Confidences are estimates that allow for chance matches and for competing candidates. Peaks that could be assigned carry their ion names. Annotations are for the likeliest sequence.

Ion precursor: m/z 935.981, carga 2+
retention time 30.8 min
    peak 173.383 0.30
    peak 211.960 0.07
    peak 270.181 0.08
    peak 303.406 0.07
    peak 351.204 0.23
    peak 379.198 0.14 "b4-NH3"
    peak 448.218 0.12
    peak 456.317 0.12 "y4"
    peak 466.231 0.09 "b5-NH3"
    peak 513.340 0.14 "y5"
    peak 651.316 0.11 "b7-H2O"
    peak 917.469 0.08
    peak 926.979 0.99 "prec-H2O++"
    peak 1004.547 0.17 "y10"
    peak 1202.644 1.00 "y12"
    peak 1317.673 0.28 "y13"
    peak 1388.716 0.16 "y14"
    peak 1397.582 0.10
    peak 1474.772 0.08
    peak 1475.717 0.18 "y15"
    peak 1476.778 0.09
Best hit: QPGLSAN(+0.98)PTGAQ(+0.98)YAGPIVK 90%
Modified residues: deamidation on N7 and deamidation on Q12
Formula: C83H131N21O28
Monoisotopic mass: 1869.9472 Da
Intensity explained: 73%
Bonds covered: 7 of 18
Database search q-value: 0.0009
Source protein: Penicillin-binding protein A (pbpA, A0A0D8FUB7)
Position in protein: 461-479
Residues the ladder does not order: Q1-L4, P8-T9, G10-A14, P16-K19

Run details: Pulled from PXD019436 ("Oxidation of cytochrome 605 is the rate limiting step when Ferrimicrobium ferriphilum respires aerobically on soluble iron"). The sample was sourced from Ferrimicrobium acidiphilum DSM 19497. Sample details: strain: DSM 19497; material: cells. The proteins were cleaved with trypsin. Recorded with HCD fragmentation (instrument: Orbitrap Fusion).